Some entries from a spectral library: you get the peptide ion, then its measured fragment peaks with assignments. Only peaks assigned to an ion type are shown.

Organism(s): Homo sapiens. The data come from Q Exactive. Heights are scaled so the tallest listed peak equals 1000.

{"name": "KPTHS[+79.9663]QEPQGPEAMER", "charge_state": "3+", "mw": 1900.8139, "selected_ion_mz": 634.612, "mzs": [155.081, 175.119, 198.124, 199.107, 209.092, 209.128, 226.119, 226.154, 227.102, 239.114, 283.140, 304.161, 331.174, 366.670, 395.180, 395.695, 435.203, 444.222, 444.679, 464.262, 493.210, 499.223, 506.238, 507.737, 533.279, 536.761, 557.242, 585.750, 617.271, 661.341, 732.334, 739.331, 760.269, 789.355, 790.369, 838.381, 870.347, 871.339, 888.359, 899.403, 900.385, 917.413, 1014.466, 1072.521], "intensities": [33, 114, 46, 25, 27, 46, 190, 200, 38, 37, 54, 33, 78, 189, 27, 92, 82, 85, 103, 49, 67, 153, 226, 281, 31, 70, 36, 25, 59, 69, 435, 31, 32, 1000, 508, 34, 39, 31, 244, 27, 178, 157, 317, 40], "assignment": ["internal GP", "y1", "internal PQ-CO", "internal PT", "internal EP-H2O", "b2-NH3", "internal PQ", "b2", "internal EP", "internal TH", "internal PQG", "y2", "b6-H3PO4 2+", "y6 2+", "y7 2+", "b7-H3PO4 2+", "y3", "b8-H3PO4 2+", "b7 2+", "b4", "b8 2+", "y9-NH3 2+", "y4", "y9 2+", "b5-H3PO4", "b10-H3PO4 2+", "b9 2+", "b10 2+", "y5-H2O", "b6-H3PO4", "y6", "y13-H3PO4 2+", "internal PTHS[+79.9663]QE", "y7", "y7 iso1", "y15-H3PO4 2+", "b7-H2O", "b7-NH3", "b7", "y8-H2O", "y8-NH3", "y8", "y9", "b10-H3PO4"]}
Confidence in the match: 0.98

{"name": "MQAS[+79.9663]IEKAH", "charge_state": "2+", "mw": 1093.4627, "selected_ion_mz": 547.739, "mzs": [84.045, 84.081, 86.097, 101.071, 102.055, 104.053, 110.071, 156.077, 227.113, 232.111, 243.079, 260.106, 331.144, 355.207, 369.201, 400.165, 433.228, 466.238, 473.214, 473.705, 484.253, 498.748, 597.333, 666.354, 737.393, 835.371, 841.423], "intensities": [60, 369, 141, 82, 83, 1000, 264, 553, 146, 67, 202, 574, 128, 137, 103, 110, 82, 58, 108, 69, 148, 348, 69, 99, 932, 56, 72], "assignment": ["imm. E-H2O", "imm. K-NH3", "imm. L/I", "imm. Q", "imm. E", "imm. M", "imm. H", "y1", "y2", "a2", "b2-NH3", "b2", "b3", "y3", "y7-H3PO4 2+", "b4-H3PO4", "y8-H3PO4 2+", "y4-H2O", "y8-H2O 2+", "y8-NH3 2+", "y4", "precursor-H3PO4 2+", "y5", "y6-H3PO4", "y7-H3PO4", "y7", "b8-H3PO4"]}
Confidence in the match: 0.99